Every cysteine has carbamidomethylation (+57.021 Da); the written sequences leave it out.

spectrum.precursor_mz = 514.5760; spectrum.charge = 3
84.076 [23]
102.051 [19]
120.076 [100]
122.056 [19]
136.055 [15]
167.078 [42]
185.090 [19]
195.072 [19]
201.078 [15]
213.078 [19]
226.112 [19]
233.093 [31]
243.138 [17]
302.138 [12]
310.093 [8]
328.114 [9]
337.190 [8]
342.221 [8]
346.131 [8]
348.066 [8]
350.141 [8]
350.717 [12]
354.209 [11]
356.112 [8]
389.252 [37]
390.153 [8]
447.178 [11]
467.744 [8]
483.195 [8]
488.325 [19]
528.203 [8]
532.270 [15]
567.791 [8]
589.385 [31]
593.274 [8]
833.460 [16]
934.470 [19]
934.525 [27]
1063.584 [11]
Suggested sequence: EMFAETDETVNKK (highly likely, 90%)
Modifications: none; Calculated mass: 1540.7079 Da; Precursor error: -1.1 ppm; Matched intensity: 23%; Protein's organism: Bacillus subtilis; Neutral mass: 1540.706 Da
Labelled peaks: 389.252 (y3+) | 488.325 (y4+) | 934.470 (y8+) | 467.744 (y8++) | 532.270 (y9++) | 567.791 (y10++) | 390.153 (b3-H2O+) | 233.093 (a2+) | 302.138 (int(AET))

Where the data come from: The sample analysed here came from Bacillus subtilis. Conditions of this sample: extract: phosphopeptide enrichment. The peptides result from digestion with trypsin. The measurements were made on TripleTOF 5600.